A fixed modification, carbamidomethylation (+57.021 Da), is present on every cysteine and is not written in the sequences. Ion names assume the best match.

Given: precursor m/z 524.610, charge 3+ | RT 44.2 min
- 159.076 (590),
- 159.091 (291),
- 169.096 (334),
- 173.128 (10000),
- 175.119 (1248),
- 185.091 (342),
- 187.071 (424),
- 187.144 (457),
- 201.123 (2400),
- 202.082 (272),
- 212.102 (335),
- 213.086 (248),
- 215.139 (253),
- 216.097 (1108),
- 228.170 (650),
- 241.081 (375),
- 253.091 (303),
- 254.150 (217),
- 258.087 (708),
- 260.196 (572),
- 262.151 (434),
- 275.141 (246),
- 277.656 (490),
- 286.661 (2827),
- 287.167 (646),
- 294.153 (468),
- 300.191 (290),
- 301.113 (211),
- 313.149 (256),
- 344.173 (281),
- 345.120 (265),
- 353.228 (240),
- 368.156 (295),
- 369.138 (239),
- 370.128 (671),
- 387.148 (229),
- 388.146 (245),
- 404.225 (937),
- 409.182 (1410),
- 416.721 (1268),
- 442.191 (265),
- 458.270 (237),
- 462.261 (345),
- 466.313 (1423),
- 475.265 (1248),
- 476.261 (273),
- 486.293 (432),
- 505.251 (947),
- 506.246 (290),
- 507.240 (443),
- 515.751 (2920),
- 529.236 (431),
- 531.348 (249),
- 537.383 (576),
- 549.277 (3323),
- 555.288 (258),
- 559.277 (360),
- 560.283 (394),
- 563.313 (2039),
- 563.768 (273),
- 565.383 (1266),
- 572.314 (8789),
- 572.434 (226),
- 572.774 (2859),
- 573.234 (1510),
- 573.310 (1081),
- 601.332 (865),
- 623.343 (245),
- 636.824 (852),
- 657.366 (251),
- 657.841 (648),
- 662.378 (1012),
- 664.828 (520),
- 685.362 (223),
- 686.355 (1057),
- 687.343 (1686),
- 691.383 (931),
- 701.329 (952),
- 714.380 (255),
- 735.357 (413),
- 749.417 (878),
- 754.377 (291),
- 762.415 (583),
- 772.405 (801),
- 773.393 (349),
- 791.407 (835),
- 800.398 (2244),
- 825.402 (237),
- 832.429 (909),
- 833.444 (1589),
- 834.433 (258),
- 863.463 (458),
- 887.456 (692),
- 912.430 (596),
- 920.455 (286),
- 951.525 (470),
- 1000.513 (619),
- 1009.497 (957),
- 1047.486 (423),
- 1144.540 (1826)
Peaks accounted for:
175.119  y1 +R
404.225  y3 +TQ
475.265  y4 +A
572.314  y5 +P
286.661  y5++
687.343  y6 +D
344.173  y6++
887.456  y8 +SL
1047.486  y9 +C
1144.540  y10 +P
572.774  y10++
636.824  y11++ +K
686.355  y12++ +V
201.123  b2 +TV
300.191  b3 +V
685.362  b6 +KPC
772.405  b7 +S
1000.513  b9 +LD
555.288  y5-NH3
277.656  y5-H2O++
563.768  y10-H2O++
173.128  a2
169.096  internal PA
185.091  internal DP-CO
213.086  internal DP
228.170  internal VK
345.120  internal PCS
573.234  internal PCSLD
Sequence: TVVKPCSLDPATQR (prob. 99%)
Chemical formula: C66H114N20O22S
Theoretical neutral mass: 1570.8137 Da
Explained intensity: 48%
Protein: Poly [ADP-ribose] polymerase (Parp3, G3H896)
Position in protein: 172-185
Order taken from the database: T1-V2, T12-Q13
Another precursor seems to contribute: DANSVTSSLR (2+, m/z 525.26): b2 187.071, b3 301.113, b4 388.146, y5 563.313, y6 662.378, y7 749.417, y8 863.463

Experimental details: Sampled organism(s): Cricetulus griseus. Sample conditions: strain: CHO-K1 (monoclonal antibody producing); material: cells; medium: SFM-II; treatment: 37 °C (no shift). Digest: trypsin. Which instrument and fragmentation? Orbitrap Eclipse and HCD.